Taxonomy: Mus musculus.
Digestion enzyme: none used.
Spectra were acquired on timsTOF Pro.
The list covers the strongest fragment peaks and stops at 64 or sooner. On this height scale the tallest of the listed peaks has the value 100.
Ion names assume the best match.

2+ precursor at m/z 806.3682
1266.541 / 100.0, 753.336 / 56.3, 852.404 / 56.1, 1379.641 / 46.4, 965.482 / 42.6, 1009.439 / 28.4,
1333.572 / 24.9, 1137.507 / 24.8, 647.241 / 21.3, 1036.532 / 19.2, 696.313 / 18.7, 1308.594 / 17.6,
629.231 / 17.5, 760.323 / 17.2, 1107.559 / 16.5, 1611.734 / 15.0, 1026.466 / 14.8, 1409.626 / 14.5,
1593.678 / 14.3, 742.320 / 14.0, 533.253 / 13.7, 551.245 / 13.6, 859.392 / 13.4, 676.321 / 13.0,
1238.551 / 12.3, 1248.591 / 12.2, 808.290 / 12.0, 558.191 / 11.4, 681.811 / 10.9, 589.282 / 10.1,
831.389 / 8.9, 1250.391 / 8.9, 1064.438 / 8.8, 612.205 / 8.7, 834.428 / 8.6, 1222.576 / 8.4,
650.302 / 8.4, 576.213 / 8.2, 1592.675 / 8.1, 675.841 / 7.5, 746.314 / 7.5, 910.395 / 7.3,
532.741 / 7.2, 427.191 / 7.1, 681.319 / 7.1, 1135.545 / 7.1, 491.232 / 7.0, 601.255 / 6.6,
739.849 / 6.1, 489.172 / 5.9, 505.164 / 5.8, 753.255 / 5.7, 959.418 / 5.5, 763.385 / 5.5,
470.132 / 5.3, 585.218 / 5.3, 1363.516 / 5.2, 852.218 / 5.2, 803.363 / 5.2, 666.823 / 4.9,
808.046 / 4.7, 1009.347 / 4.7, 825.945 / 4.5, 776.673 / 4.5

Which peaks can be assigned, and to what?
753.336 = y_7, 852.404 = y_8, 965.482 = y_9, 647.241 = b_7, 1036.532 = y_10, 696.313 = y_6, 629.231 = b_7-H2O, 760.323 = b_8, 1107.559 = y_11, 1409.626 = b_14, 742.320 = b_8-H2O, 533.253 = y_5, 859.392 = b_9, 558.191 = b_6-H2O, 1222.576 = y_12, 505.164 = b_5, 666.823 = y_13-H2O^2+

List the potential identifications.
1. GTCQDAAIVGYKDSPS (confidence 0.99)

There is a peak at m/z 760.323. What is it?
The peak at m/z 760.323 is assigned to b_8, which represents the first 8 residues (GTCQDAAI), charge 1+.

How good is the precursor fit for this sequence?
Referenced to the computed m/z of 806.3696, the error is -1.7 ppm.

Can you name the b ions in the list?
b5, b7, b8, b9 and b14.

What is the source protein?
Profilin-1 (Pfn1, P62962), residues 15 to 30.